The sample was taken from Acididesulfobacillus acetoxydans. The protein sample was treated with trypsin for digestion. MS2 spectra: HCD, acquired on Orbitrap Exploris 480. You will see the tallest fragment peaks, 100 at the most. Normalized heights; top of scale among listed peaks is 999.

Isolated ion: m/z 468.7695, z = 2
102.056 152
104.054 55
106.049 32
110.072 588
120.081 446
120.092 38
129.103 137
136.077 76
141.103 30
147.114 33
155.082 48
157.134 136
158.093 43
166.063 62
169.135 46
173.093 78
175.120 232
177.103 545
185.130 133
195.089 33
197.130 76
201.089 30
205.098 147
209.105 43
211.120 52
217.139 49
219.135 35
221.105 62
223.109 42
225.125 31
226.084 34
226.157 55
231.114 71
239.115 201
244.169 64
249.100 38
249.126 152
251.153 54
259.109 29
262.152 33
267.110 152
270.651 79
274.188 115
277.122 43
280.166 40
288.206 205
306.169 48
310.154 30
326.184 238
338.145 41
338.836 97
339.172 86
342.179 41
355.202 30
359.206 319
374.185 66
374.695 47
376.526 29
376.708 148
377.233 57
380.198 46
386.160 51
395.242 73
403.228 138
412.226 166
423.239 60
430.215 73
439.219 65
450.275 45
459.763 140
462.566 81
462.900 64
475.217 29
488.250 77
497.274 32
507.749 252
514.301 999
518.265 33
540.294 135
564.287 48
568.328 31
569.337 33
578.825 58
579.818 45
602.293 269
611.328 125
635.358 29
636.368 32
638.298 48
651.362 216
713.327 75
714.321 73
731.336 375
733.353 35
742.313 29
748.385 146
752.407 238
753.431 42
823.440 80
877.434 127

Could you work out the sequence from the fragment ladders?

Given a precursor m/z of 468.7695 and a charge of 2+, the neutral mass equals 935.524 Da.

y fragments, read from the C-terminus, starting with one water and one proton (19.018):
y1 175.120: +156.102 = R
y2 288.206: +113.086 = L/I
y4 514.301: +226.095 = a gap consistent with E + P
y5 651.362: +137.061 = H
y6 752.407: +101.045 = T
y7 823.440: +71.033 = A
Interval from the last y ion to the full peptide (MH+): 113.09 = L/I

b ions read from the N-terminal end; the starting point is a proton (1.007):
b2 185.130: +184.123 = a gap consistent with A + L/I
b4 423.239: +238.109 = a gap consistent with H + T

Together the steps give LATH<gap 226.095>LR, with each open stretch written as its mass. L = Leu or Ile.

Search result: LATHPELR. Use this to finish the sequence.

Gap 226.095 -> PE (226.095)
Total: 935.519 Da calculated, 935.524 Da from the precursor.

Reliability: 99%
Fragment matches:
mz,ion
102.06,imm. E
110.07,imm. H
157.13,a2
158.09,y1-NH3
175.12,y1
185.13,b2
288.21,y2
310.15,internal-ATH
326.18,y5(2+)
376.71,y6(2+)
395.24,a4
412.23,y7(2+)
423.24,b4
459.76,prec-H2O(2+)
497.27,y4-NH3
514.30,y4
651.36,y5
752.41,y6
823.44,y7
Another precursor seems to contribute: GFENEPSR [z=2] - b2 205.10, y2 262.15, y3 359.21, y4 488.25, y5 602.29, y6 731.34